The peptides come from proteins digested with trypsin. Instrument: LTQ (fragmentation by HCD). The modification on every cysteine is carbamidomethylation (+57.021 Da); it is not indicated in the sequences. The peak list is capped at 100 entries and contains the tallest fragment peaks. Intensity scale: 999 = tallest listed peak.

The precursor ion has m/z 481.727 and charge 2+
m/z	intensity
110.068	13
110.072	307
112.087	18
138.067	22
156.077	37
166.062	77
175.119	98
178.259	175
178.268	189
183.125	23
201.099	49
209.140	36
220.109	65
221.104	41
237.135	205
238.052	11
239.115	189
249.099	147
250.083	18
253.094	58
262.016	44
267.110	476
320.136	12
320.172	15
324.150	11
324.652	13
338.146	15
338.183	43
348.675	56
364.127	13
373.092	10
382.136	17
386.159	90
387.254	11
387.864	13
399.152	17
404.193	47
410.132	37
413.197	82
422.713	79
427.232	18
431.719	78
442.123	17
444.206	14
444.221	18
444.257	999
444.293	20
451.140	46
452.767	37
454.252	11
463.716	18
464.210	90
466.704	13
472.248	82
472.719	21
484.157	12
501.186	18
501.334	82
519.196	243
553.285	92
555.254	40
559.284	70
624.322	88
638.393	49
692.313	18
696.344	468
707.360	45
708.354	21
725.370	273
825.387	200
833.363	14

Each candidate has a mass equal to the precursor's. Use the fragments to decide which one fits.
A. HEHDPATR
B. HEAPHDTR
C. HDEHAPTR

A, peptide HEHDPATR.

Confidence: 99%
Marked peaks: H immonium at 110.072, R-NH3 immonium at 112.087, y(1) at 175.119, a(2) at 239.115, b(2)-H2O at 249.099, internal HD at 253.094, b(2) at 267.110, y(6)^2 at 348.675, internal EHD-H2O at 364.127, internal EHD at 382.136, b(3)-H2O at 386.159, y(7)-H2O^2 at 404.193, y(7)^2 at 413.197, y(4)-NH3 at 427.232, y(4) at 444.257, p-H2O^2 at 472.719, b(4)-H2O at 501.186, b(4) at 519.196, y(5) at 559.284, y(6) at 696.344, y(7) at 825.387